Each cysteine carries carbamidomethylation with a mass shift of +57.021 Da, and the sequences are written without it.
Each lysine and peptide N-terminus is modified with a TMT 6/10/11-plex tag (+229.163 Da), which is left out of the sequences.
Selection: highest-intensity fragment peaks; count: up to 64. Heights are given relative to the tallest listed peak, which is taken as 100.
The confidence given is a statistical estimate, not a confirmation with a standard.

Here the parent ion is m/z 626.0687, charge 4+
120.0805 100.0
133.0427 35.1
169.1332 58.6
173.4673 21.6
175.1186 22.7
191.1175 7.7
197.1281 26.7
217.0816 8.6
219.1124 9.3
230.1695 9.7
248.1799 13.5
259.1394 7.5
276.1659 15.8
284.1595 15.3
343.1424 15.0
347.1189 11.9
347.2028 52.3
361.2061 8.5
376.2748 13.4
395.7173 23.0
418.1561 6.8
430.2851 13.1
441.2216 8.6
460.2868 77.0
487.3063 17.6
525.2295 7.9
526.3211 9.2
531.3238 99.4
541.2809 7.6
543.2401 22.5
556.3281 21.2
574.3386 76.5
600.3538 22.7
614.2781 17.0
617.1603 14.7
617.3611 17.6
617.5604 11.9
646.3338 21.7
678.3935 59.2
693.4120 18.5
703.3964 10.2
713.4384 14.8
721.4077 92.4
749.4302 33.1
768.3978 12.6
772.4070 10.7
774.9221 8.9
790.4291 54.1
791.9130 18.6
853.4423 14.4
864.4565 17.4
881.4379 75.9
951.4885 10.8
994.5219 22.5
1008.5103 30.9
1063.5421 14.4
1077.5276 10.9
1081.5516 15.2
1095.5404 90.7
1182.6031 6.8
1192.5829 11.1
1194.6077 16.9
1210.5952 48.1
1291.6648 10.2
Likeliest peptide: TVGSFCLSEPVSGSDAFALATR
Certainty: very strong, 99%
PTMs: only the fixed ones | Formula: C106[13C]4H174N27[15N]O36S | Error: -0.6 ppm | Explained intensity: 80% | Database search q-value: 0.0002 | Protein: Short/branched chain specific acyl-CoA dehydrogenase, mitochondrial (CTHT_0037110, G0S7P9) | Protein positions: 171-192
Assignments: 120.0805 -> imm(F); 133.0427 -> imm(C(cam)); 169.1332 -> PV-CO internal; 175.1186 -> y1; 191.1175 -> AF-CO internal; 197.1281 -> PV internal; 217.0816 -> SE internal; 219.1124 -> AF internal; 230.1695 -> tag ion; 259.1394 -> y2-NH3; 276.1659 -> y2; 284.1595 -> PVS internal; 347.1189 -> SGSD internal; 347.2028 -> y3; 430.2851 -> b2; 460.2868 -> y4; 487.3063 -> b3; 531.3238 -> y5; 543.2401 -> PVSGSD internal; 556.3281 -> b4-H2O; 574.3386 -> b4; 646.3338 -> y13++; 678.3935 -> y6; 693.4120 -> a5; 703.3964 -> b5-H2O; 721.4077 -> b5; 749.4302 -> y7; 853.4423 -> a6; 864.4565 -> y8; 881.4379 -> b6; 951.4885 -> y9; 994.5219 -> b7; 1008.5103 -> y10; 1063.5421 -> b8-H2O; 1077.5276 -> y11-H2O; 1081.5516 -> b8; 1095.5404 -> y11; 1182.6031 -> a9; 1192.5829 -> b9-H2O; 1194.6077 -> y12; 1210.5952 -> b9; 1291.6648 -> y13

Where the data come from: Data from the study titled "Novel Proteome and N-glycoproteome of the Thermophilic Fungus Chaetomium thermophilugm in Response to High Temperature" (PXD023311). Source organism: Thermochaetoides thermophila. The sample: strain: CGMCC 3.17990; material: mycelium; medium: CCM medium; time: 3 days growth; temperature: 30, 50 and 55 °C mixed in one TMT set; fraction: 9. Digested with trypsin. Spectra from Q Exactive Plus, fragmentation method HCD.